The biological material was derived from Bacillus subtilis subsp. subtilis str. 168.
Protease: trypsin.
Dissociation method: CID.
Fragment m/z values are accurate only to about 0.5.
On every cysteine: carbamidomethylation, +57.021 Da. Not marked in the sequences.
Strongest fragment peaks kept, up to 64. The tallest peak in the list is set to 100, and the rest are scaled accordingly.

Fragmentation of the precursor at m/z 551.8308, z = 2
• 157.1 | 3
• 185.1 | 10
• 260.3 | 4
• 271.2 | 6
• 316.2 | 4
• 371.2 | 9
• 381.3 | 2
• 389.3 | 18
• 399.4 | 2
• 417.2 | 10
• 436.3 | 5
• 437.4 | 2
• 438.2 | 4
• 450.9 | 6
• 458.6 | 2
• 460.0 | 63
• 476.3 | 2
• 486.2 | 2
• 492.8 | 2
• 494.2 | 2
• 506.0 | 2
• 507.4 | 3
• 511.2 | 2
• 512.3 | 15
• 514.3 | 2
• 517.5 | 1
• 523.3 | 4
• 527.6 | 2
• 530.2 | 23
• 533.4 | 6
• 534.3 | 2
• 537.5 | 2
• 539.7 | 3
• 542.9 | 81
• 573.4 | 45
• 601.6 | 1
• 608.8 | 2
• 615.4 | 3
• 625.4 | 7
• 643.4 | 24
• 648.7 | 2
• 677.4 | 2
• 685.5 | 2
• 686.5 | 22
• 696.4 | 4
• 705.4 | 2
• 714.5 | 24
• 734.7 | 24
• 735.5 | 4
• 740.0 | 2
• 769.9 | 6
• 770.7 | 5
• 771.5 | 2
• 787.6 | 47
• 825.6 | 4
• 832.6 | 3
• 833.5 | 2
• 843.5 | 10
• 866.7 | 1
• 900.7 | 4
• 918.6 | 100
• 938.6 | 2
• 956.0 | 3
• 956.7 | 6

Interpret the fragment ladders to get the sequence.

The precursor, m/z 551.8308 with charge state 2+, has neutral mass 1101.647 Da.

Reading the y ions from the C-terminus, with water plus a proton (19.018) as the start:
y2 260.3: +241.3 = a gap (could be K/Q + L/I, in either order)
y3 389.3: +129.0 = E
y5 573.4: +184.1 = a gap (could be A + L/I, or P + S, in either order)
y6 686.5: +113.1 = L/I
y7 787.6: +101.1 = T
y8 918.6: +131.0 = M
Last y ion to whole peptide (MH+): 184.1 = a gap (could be A + L/I, or P + S, in either order)

Take a proton (1.007) as the start and read the b series from the N-terminus:
b2 185.1: +184.1 = a gap (could be A + L/I, or P + S, in either order)
b3 316.2: +131.1 = M
b4 417.2: +101.0 = T
b5 530.2: +113.0 = L/I
b6 643.4: +113.2 = L/I
b7 714.5: +71.1 = A
b8 843.5: +129.0 = E
b9 956.7: +113.2 = L/I
(MH+ - H2O) less the final b ion: 127.9 = K/Q

These singly charged ions give only part of the sequence: <gap 184.1>MTLLAEL(K/Q). Mass does not tell L from I, so L stands for either.

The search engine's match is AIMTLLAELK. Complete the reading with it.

The gap of 184.1 is AI, calculated 184.121.
Calculated mass 1101.647 Da; observed 1101.647 Da.

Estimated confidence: 99%
What each peak is: 157.1 (a2), 185.1 (b2), 260.3 (y2), 316.2 (b3), 371.2 (y3-H2O), 389.3 (y3), 417.2 (b4), 460.0 (y8²⁺), 512.3 (b5-H2O), 530.2 (b5), 542.9 (parent-H2O²⁺), 573.4 (y5), 615.4 (a6), 625.4 (b6-H2O), 643.4 (b6), 686.5 (y6), 696.4 (b7-H2O), 714.5 (b7), 787.6 (y7), 825.6 (b8-H2O), 843.5 (b8), 918.6 (y8), 956.7 (b9)